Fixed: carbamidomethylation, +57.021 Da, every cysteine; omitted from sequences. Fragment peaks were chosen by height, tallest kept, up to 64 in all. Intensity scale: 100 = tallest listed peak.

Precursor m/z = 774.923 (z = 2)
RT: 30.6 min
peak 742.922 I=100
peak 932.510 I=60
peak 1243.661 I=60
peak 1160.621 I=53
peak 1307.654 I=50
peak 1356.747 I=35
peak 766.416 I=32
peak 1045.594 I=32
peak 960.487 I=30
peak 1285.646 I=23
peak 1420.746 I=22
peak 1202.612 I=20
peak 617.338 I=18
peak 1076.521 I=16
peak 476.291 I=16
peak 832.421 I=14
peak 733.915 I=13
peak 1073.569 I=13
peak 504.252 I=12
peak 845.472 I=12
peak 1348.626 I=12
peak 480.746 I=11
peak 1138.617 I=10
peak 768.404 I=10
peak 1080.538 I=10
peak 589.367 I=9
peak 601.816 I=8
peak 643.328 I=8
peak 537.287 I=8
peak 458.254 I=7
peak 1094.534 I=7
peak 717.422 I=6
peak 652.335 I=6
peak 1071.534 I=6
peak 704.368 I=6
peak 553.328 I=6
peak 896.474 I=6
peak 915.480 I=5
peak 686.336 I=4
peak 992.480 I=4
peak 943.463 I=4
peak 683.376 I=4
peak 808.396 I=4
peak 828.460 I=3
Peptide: KLM(+15.99)DISQQLETVK - very high
Mods: oxidation on M3
Theoretical neutral mass: 1547.8229 Da
Share of listed intensity explained: 84%
Backbone bonds with an ion: 11 of 12
Peak identities:
| m/z | ion |
|---|---|
| 480.75 | b8(2+) |
| 504.25 | b4 |
| 537.29 | b9(2+) |
| 589.37 | y5 |
| 601.82 | b10(2+) |
| 617.34 | b5 |
| 643.33 | b11-H2O(2+) |
| 652.34 | b11(2+) |
| 704.37 | b6 |
| 717.42 | y6 |
| 742.92 | parent-CH4SO(2+) |
| 766.42 | parent-NH3(2+) |
| 828.46 | y7-NH3 |
| 832.42 | b7 |
| 845.47 | y7 |
| 915.48 | y8-NH3 |
| 932.51 | y8 |
| 943.46 | b8-NH3 |
| 960.49 | b8 |
| 1045.59 | y9 |
| 1073.57 | b9 |
| 1138.62 | b10-CH4SO |
| 1160.62 | y10 |
| 1202.61 | b10 |
| 1243.66 | y11-CH4SO |
| 1285.65 | b11-H2O |
| 1307.65 | y11 |
| 1356.75 | y12-CH4SO |
| 1420.75 | y12 |

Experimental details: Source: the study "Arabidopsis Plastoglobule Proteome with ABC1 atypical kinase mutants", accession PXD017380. The sample was taken from Arabidopsis thaliana. The sample: strain: Col-0; time: 2.5 weeks growth; medium: soil, 16 hour photoperiod. Protease: trypsin. The experiment used Q Exactive as its mass spectrometer.